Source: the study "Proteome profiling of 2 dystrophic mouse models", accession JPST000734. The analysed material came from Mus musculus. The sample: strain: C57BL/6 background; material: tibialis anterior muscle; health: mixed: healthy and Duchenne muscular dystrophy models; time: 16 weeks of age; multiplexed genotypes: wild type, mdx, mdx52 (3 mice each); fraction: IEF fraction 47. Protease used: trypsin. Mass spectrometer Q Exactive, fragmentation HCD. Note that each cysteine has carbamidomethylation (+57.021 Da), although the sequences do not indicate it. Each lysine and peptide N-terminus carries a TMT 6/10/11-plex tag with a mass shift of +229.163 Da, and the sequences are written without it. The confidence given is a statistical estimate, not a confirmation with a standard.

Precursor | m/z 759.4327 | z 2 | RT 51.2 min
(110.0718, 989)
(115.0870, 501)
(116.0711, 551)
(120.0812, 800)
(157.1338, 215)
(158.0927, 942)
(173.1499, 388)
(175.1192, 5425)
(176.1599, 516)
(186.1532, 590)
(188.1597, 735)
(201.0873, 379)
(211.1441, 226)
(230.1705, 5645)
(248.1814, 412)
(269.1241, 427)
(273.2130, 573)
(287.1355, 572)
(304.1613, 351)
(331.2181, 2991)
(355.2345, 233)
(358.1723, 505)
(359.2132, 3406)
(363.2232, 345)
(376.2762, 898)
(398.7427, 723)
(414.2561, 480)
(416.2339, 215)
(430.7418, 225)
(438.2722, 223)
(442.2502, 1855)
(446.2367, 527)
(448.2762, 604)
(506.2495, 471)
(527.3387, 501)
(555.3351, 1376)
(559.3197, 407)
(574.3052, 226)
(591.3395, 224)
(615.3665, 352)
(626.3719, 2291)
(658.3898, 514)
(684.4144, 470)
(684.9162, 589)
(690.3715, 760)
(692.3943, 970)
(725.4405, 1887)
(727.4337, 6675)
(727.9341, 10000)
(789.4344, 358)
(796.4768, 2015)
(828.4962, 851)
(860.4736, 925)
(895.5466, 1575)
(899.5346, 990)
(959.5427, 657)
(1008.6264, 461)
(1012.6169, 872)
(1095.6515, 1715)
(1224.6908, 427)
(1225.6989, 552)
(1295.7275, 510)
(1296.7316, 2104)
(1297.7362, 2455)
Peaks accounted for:
727.93	precursor-CH4SO++ isotope
727.43	precursor-CH4SO++
230.17	tag ion
175.12	y_1
359.21	b_1
331.22	a_1
626.37	b_4-CH4SO
796.48	b_6-CH4SO
725.44	b_5-CH4SO
442.25	b_2-CH4SO
1095.65	y_11-CH4SO
895.55	b_7-CH4SO
555.34	b_3-CH4SO
899.53	y_9
158.09	y_1-NH3
860.47	b_6
1012.62	y_10
828.50	y_8
690.37	b_4
959.54	b_7
287.14	y_2-NH3
446.24	y_4
658.39	y_6
358.17	y_3-NH3
506.25	b_2
1008.63	b_8-CH4SO
559.32	y_5
789.43	b_5
304.16	y_2
355.23	int. LAVA
591.34	a_3
Peptide candidates: {"EM[Oxidation]LAVAVLAAER": 0.99}
Modified residues: oxidation on M2
Theoretical neutral mass: 1516.8486 Da
Precursor error: +1.5 ppm
Explained intensity: 74%
Bond coverage: 10 of 11